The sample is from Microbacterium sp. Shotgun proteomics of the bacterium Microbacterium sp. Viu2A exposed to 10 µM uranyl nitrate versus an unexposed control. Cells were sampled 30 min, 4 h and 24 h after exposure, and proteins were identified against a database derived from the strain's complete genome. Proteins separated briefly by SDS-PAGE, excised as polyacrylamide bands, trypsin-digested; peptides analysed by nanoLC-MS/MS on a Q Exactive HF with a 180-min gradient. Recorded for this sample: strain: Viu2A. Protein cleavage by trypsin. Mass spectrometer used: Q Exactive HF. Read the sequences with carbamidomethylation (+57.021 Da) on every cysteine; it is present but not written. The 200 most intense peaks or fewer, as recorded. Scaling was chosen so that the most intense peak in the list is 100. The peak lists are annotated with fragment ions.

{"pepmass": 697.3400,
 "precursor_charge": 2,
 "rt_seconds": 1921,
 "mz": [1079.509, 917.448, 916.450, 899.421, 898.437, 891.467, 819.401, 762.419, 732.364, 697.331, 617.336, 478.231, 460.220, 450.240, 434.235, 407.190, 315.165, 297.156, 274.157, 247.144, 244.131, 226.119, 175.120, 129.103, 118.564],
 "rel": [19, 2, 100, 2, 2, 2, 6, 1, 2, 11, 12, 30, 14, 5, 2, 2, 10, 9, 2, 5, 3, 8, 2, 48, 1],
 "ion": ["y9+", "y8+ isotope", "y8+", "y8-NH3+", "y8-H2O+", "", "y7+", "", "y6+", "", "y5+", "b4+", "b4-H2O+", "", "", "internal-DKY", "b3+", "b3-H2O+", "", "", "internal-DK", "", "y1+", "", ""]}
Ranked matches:
1. ADKYPSDTNVQR (0.99)
Theoretical neutral mass: 1392.6634 Da; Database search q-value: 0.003; Source protein: Elongation factor Tu (tuf, A0ACD4B3X4); Termini: one end was not made by the enzyme; Residues whose order the peaks leave open: A1-K3, T8-Q11